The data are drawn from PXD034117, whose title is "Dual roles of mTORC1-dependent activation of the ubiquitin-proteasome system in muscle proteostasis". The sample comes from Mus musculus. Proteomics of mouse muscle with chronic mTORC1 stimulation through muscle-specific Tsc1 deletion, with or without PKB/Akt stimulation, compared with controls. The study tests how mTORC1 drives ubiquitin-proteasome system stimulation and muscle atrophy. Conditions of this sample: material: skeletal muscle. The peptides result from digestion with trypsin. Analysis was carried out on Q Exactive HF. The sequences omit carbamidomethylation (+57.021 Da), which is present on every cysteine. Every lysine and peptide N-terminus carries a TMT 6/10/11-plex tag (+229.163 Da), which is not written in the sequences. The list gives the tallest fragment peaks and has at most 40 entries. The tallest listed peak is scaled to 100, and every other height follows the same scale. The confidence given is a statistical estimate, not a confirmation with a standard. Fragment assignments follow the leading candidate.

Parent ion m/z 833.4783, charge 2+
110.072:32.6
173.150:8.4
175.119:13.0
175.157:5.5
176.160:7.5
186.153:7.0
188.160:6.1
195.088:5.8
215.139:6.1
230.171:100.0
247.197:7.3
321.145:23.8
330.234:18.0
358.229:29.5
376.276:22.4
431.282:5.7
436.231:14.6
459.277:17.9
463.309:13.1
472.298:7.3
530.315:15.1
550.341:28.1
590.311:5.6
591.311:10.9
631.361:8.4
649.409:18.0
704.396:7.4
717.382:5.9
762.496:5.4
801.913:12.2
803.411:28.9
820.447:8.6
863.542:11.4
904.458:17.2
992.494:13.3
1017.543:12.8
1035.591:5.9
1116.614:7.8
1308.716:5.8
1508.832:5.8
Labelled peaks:
376.276 → y(1)
463.309 → y(2)
550.341 → y(3)
649.409 → y(4)
762.496 → y(5)
863.542 → y(6)
1035.591 → y(8)
1308.716 → y(11)
358.229 → b(1)
459.277 → b(2)
530.315 → b(3)
631.361 → b(4)
803.411 → b(6)
904.458 → b(7)
1017.543 → b(8)
1116.614 → b(9)
330.234 → a(1)
431.282 → a(2)
215.139 → internal TI
230.171 → tag ion
Top hit: QTATGDTIVSSK
Reliability: 99%
Elemental formula: C65[13C]8H126N16[15N]2O25
Calculated mass: 1664.9351 Da
Precursor mass error: +4.2 ppm
Share of listed intensity explained: 64%
Backbone bonds with an ion: 10 of 11
Protein's organism: Mus musculus
Order not shown by the fragments: G5-D6